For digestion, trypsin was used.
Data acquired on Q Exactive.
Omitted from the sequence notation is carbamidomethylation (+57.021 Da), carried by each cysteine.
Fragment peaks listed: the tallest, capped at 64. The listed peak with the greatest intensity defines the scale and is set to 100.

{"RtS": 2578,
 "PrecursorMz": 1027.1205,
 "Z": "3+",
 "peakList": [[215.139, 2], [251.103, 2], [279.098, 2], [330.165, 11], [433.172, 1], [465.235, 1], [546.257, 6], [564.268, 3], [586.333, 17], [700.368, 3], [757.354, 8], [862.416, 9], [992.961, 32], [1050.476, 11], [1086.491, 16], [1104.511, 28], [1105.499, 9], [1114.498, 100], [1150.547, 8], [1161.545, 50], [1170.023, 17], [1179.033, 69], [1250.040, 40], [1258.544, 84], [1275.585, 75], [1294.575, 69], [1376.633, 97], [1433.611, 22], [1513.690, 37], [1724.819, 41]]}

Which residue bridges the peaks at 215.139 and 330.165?
The gap is 115.026, which matches aspartate (D), residue mass 115.027.

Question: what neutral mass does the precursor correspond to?
With 1.00728 as the proton mass, (m/z − 1.00728) × 3 = 3078.340 Da.

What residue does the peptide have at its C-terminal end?
Arginine, R.

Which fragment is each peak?
215.139 (b_2), 251.103 (int DY-CO), 279.098 (int DY), 330.165 (b_3), 546.257 (b_5-H2O), 564.268 (b_5), 586.333 (y_5), 700.368 (y_6), 757.354 (y_13++), 862.416 (y_15++), 992.961 (y_17++), 1050.476 (y_18++), 1104.511 (y_9), 1105.499 (y_20-H2O++), 1114.498 (y_20++), 1161.545 (y_10), 1170.023 (y_22-NH3++), 1250.040 (y_23-NH3++), 1258.544 (y_23++), 1275.585 (y_11), 1376.633 (y_12), 1513.690 (y_13)

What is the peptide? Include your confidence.
TLDYACGAGADCTPLHTNGPCFNPNTVR
Confidence: near certain, 99%

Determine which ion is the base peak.
Assignment for m/z 1114.498: y_20++, i.e. the last 20 residues (GADCTPLHTNGPCFNPNTVR), charge 2+.

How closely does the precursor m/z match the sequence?
Error +0.5 ppm vs. calculated m/z 1027.1200.

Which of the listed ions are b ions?
b2, b3 and b5.